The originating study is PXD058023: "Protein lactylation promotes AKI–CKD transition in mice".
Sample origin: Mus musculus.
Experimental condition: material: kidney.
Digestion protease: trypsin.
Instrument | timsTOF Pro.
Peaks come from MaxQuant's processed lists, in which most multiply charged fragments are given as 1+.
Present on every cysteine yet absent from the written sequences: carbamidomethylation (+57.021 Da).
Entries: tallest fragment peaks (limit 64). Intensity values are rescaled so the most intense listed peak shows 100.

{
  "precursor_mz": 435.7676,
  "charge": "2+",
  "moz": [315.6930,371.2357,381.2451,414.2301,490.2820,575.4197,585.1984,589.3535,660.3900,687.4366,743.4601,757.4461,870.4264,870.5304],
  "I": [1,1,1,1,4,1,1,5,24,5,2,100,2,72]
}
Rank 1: IPAVK[hydroxyisobutyryl]EK, 0.75; or IPAVKEK[hydroxyisobutyryl], 0.10
Observed mass: 869.521 Da
Peaks accounted for (best match): 490.2820 is y3; 589.3535 is y4; 660.3900 is y5; 757.4461 is y6; 381.2451 is b4; 870.5304 is prec